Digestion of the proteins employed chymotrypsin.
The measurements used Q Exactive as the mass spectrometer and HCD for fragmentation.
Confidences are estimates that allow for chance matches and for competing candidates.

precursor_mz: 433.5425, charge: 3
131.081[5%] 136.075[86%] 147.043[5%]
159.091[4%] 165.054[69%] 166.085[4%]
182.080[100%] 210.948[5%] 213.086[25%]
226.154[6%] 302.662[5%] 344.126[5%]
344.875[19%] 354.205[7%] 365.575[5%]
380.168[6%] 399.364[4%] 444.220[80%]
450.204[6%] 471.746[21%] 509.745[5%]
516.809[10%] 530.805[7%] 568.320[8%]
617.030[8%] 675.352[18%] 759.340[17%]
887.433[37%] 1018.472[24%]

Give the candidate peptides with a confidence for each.
#1 KPPGHSAPDMVY | 0.99

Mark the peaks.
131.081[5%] [none] 136.075[86%] [imm Y] 147.043[5%] [none]
159.091[4%] [none] 165.054[69%] [none] 166.085[4%] [none]
182.080[100%] [y1+] 210.948[5%] [none] 213.086[25%] [int(PD)]
226.154[6%] [b2+] 302.662[5%] [b6++] 344.126[5%] [int(PDM)]
344.875[19%] [none] 354.205[7%] [none] 365.575[5%] [none]
380.168[6%] [none] 399.364[4%] [none] 444.220[80%] [b9++]
450.204[6%] [int(PGHSA)] 471.746[21%] [none] 509.745[5%] [b10++]
516.809[10%] [none] 530.805[7%] [none] 568.320[8%] [none]
617.030[8%] [none] 675.352[18%] [b7+] 759.340[17%] [none]
887.433[37%] [b9+] 1018.472[24%] [b10+]

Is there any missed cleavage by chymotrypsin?
No missed sites.

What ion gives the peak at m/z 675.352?
m/z 675.352 = b7+; the first 7 residues (KPPGHSA), charge 1+.

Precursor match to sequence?
Using the theoretical m/z of 433.5448, one obtains an error of -5.3 ppm.

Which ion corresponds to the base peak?
Identity of m/z 182.080: y1+ - the last residue (Y), charge 1+.